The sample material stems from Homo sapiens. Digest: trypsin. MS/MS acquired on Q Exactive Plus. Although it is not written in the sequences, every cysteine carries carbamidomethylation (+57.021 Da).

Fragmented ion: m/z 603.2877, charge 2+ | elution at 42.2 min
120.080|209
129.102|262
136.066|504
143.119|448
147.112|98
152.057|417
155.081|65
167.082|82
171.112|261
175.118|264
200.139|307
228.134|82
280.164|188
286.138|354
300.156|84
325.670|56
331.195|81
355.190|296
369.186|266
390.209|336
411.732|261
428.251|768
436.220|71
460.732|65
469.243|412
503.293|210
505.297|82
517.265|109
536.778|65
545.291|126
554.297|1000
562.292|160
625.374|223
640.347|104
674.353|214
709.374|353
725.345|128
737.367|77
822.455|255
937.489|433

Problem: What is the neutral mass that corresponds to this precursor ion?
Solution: The calculation (m/z − 1.00728) × 2 returns 1204.561 Da.

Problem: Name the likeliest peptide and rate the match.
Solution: GLDIS(ph)HISQR [99%]

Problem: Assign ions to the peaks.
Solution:
554.297  precursor-H3PO4(2+)
143.119  a2
937.489  y8-H3PO4
469.243  y8-H3PO4(2+)
286.138  b3
709.374  y6-H3PO4
390.209  y3
355.190  y6-H3PO4(2+)
175.118  y1
411.732  y7-H3PO4(2+)
171.112  b2
822.455  y7-H3PO4
503.293  y4
640.347  y5

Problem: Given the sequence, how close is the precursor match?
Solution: The error is +0.6 ppm, given a calculated m/z of 603.2874.

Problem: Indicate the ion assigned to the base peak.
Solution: m/z: 554.297 | Ion: precursor-H3PO4(2+) | Description: the whole peptide after loss of phosphoric acid

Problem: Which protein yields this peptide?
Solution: Nuclear pore complex protein Nup93 (NUP93, Q8N1F7), residues 68 to 77.